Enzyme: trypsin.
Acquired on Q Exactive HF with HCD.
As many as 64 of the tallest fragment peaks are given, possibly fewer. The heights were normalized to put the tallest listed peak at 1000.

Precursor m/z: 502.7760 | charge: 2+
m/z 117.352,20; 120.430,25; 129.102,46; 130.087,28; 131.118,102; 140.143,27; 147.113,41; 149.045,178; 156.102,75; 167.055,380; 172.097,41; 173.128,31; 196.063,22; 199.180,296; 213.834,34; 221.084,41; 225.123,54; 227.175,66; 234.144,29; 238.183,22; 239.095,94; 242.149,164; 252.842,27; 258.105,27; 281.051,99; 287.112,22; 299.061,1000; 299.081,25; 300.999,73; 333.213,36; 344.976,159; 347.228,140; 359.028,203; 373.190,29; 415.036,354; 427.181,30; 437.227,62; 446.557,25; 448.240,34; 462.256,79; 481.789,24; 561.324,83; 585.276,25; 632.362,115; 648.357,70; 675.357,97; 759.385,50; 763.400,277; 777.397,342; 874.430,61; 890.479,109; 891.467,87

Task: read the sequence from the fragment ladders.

The precursor's neutral mass is 1003.537 Da, given m/z 502.7760 and charge 2+.

y series, reading in from the C-terminus, initial value water plus a proton (19.018):
y1 147.113: +128.095 = K
y(n) 347.228: +200.115 = possibly L/I + S, or T + V (order not shown)
y(n) 462.256: +115.028 = D
y(n) 561.324: +99.068 = V
y(n) 632.362: +71.038 = A
y(n) 763.400: +131.038 = M
y(n) 891.467: +128.067 = Q
Going from the last y ion to the whole peptide (MH+): 113.08 = L/I

b ladder (N-terminus first), start = proton (1.007):
b2 242.149: +241.142 = possibly L/I + Q (order not shown)
b3 373.190: +131.041 = M

Combined: LQMAVD[200.115]K. These steps give only the mass of each gap. Leu and Ile weigh the same, so both are written L.

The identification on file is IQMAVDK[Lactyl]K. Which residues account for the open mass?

K[Lactyl] accounts for the 200.115 gap (calc. 200.116).
Whole peptide: calculated 1003.537 Da, measured 1003.537.

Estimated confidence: good
Fragment assignments:
y1	147.113
y2	347.228
y3	462.256
y4	561.324
y5	632.362
y6	763.400
y7	891.467
b2	242.149
b3	373.190
y1-H2O	129.102
y1-NH3	130.087
y7-NH3	874.430
y7-H2O++	437.227
b2-NH3	225.123